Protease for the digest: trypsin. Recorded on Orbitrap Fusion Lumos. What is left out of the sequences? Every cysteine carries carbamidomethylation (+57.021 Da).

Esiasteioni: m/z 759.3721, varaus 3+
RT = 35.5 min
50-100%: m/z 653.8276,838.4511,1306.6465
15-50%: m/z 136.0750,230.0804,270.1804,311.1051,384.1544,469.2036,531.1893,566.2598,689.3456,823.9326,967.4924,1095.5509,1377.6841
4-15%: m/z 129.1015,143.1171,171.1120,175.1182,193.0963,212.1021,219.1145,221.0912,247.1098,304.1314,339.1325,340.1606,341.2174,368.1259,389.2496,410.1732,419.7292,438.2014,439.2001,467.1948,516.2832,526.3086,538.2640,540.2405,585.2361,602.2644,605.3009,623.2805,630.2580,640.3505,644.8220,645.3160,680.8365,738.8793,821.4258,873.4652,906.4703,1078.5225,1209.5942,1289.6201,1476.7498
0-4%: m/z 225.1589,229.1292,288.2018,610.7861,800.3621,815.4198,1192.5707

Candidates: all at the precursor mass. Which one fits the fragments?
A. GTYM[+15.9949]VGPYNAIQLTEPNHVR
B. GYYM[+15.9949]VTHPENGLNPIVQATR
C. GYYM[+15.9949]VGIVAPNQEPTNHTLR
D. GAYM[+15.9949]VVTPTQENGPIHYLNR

Selected: C, GYYM[+15.9949]VGIVAPNQEPTNHTLR.

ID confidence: confident, 99%
Assigned peaks: y7 = 838.45; y11 = 1306.65; y11(2+) = 653.83; imm Y = 136.08; y12(2+) = 689.35; b3 = 384.15; VGI internal = 270.18; y8 = 967.49; y12 = 1377.68; YM[+15.9949] internal = 311.11; b4 = 531.19; y9 = 1095.55; y15(2+) = 823.93; b5-CH4SO = 566.26; PNQE internal = 469.20; y11-NH3(2+) = 645.32; a2 = 193.10; y13(2+) = 738.88; PNQ internal = 340.16; y10 = 1209.59; PN internal = 212.10; GIVA internal = 341.22; M[+15.9949]V internal = 247.11; b2 = 221.09; y10(2+) = 605.30; y12-NH3(2+) = 680.84; GI internal = 171.11; y13 = 1476.75; y11-NH3 = 1289.62; b4-CH4SO = 467.19; y7(2+) = 419.73; y4 = 526.31; M[+15.9949]V-CO internal = 219.11; a5 = 602.26; M[+15.9949]VG internal = 304.13; y1 = 175.12; YM[+15.9949]V internal = 410.17; y16(2+) = 873.47; GI-CO internal = 143.12; b5 = 630.26; y9-NH3 = 1078.52; y7-NH3 = 821.43; b9-CH4SO = 906.47; y3 = 389.25; y11-H2O(2+) = 644.82; y5 = 640.35; b6-CH4SO = 623.28; y15-NH3(2+) = 815.42; y2 = 288.20; b7 = 800.36; y10-NH3 = 1192.57